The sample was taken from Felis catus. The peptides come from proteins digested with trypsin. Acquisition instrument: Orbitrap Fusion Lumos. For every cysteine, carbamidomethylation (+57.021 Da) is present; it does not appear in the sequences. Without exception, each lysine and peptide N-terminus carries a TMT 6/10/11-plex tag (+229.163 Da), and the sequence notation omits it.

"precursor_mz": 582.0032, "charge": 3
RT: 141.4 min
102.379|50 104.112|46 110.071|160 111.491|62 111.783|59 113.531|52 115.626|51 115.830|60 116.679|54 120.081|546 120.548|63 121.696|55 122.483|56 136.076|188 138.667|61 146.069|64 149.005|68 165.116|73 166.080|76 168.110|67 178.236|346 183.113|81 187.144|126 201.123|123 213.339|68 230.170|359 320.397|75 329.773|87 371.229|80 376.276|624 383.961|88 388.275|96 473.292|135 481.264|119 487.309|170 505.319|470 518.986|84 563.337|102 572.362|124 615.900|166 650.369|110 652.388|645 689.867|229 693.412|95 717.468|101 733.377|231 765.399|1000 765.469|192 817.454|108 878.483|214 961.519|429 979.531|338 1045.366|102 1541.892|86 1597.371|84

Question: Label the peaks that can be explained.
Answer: 376.276 [y1], 505.319 [y2], 652.388 [y3], 765.469 [y4], 563.337 [b3], 650.369 [b4], 765.399 [b5], 878.483 [b6], 979.531 [b7], 487.309 [y2-H2O], 961.519 [b7-H2O], 120.081 [imm. F], 136.076 [imm. Y], 230.170 [intact tag]

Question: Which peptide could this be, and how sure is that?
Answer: LGYSDITIFEK
Est. probability: 99%

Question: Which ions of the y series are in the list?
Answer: y1, y2, y3 and y4.

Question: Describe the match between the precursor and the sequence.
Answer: The theoretical m/z is 582.0026, which gives an error of +1.0 ppm.

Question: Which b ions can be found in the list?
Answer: b3, b4, b5, b6 and b7.

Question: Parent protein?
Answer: Dihydropyrimidine dehydrogenase [NADP(+)] (DPYD, A0ABI7YEE6), residues 209 to 219.